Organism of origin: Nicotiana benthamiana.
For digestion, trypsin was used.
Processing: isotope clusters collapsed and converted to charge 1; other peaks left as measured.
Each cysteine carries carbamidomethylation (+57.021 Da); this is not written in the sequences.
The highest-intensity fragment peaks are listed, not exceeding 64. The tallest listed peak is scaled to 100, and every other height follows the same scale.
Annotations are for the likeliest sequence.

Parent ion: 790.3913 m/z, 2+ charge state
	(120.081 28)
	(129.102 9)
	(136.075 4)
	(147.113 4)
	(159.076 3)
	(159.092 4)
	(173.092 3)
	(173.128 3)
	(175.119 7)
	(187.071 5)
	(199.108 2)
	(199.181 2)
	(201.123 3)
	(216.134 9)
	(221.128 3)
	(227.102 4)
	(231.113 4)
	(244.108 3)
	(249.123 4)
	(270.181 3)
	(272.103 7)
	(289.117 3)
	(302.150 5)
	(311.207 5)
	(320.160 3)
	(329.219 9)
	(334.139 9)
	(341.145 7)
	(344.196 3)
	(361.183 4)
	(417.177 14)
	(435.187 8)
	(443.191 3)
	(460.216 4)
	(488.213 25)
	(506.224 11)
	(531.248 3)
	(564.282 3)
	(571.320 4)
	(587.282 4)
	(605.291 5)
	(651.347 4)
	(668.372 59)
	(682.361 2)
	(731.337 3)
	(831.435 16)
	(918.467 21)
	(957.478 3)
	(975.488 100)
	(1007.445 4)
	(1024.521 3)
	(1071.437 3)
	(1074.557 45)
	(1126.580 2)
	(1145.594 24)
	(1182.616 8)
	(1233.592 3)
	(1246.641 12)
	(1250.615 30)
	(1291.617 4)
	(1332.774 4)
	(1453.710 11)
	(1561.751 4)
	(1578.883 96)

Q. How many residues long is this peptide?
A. A total of 15 residues.

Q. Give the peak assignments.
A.
ion	m/z
imm(F)	120.081
imm(Y)	136.075
a2	159.076
int(TA)	173.092
y1	175.119
b2	187.071
int(FT-CO)	221.128
int(FT-H2O)	231.113
int(FT)	249.123
int(AFT-H2O)	302.150
int(AFT)	320.160
b3	334.139
y3	361.183
b4-H2O	417.177
b4	435.187
b5-H2O	488.213
b5	506.224
y5	571.320
b6-H2O	587.282
b6	605.291
y6-NH3	651.347
y6	668.372
b8-H2O	731.337
y7	831.435
y8	918.467
y9-H2O	957.478
y9	975.488
y10	1074.557
y11	1145.594
y12	1246.641

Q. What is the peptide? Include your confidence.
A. DAFTAVGSYPPLGER (confident, 99%)

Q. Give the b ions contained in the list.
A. b2, b3, b4, b5 and b6.

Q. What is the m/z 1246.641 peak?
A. Peak at m/z 1246.641, assigned y12: the last 12 residues (TAVGSYPPLGER), charge 1+.